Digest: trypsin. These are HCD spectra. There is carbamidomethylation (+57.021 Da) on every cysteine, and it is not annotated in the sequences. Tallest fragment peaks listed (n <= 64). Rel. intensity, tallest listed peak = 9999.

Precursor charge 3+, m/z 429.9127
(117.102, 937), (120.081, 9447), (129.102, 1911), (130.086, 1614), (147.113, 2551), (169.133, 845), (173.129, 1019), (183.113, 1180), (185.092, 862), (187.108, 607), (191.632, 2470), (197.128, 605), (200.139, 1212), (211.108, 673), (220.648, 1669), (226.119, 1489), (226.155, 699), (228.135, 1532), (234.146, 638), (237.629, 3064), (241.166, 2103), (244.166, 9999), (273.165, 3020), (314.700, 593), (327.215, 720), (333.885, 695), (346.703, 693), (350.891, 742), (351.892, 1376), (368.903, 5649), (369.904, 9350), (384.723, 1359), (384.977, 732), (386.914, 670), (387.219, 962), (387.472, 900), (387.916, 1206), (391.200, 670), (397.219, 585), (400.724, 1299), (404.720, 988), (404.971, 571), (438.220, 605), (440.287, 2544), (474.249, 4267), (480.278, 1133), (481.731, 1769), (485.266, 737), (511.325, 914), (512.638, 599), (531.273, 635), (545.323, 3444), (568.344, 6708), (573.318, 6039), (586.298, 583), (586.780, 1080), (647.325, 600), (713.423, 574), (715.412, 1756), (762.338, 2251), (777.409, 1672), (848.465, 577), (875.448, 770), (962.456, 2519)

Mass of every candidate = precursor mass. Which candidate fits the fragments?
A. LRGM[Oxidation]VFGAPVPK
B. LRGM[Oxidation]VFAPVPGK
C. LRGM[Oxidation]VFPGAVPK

Choice A, LRGM[Oxidation]VFGAPVPK.

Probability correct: 99%
Ion assignments:
y2: 244.166
immonium F: 120.081
y6: 568.344
b5: 573.318
b4: 474.249
a5: 545.323
b4 2+: 237.629
y1: 147.113
y4: 440.287
y1-H2O: 129.102
y7: 715.412
b7: 777.409
y4 2+: 220.648
y1-NH3: 130.086
internal GAP: 226.119
y5: 511.325
internal PV-CO: 169.133
b3: 327.215
y2-H2O: 226.155
internal PV: 197.128